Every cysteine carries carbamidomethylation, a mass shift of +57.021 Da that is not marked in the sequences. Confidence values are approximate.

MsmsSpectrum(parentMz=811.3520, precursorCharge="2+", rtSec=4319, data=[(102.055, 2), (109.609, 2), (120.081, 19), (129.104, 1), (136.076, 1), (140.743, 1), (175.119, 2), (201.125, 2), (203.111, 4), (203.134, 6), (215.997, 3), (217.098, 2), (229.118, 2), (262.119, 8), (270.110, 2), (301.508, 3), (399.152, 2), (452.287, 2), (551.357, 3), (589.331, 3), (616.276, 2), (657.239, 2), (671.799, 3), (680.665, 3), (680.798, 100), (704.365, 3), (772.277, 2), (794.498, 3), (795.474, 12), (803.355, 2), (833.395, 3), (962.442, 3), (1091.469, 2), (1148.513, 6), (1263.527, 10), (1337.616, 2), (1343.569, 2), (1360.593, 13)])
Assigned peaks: y_5 589.331; y_6 704.365; y_7 833.395; y_8 962.442; y_9 1091.469; y_10 1148.513; y_11 1263.527; y_12 1360.593; y_12(2+) 680.798; b_2 262.119; y_12-NH3 1343.569; y_12-H2O(2+) 671.799; b_7-NH3 772.277; internal-PDG 270.110; internal-PDGE 399.152; internal-PDGEEE 657.239; imm E 102.055; imm F 120.081
Suggested sequence: FNPDGEEEDATLRE, probability 99%
Modified residues: none
Formula: C67H100N18O29
Error: -0.6 ppm
Matched intensity: 76%
Protein match: Centrosomal protein 170 (CEP170, A0A8V0Y6Y2)
Taxon: Gallus gallus
Observed mass: 1620.689 Da
Residues the ladder does not order: F1-N2, A10-E14

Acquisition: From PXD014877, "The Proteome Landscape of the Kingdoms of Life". Digestion: trypsin. Fragmentation: HCD; instrument: Q Exactive.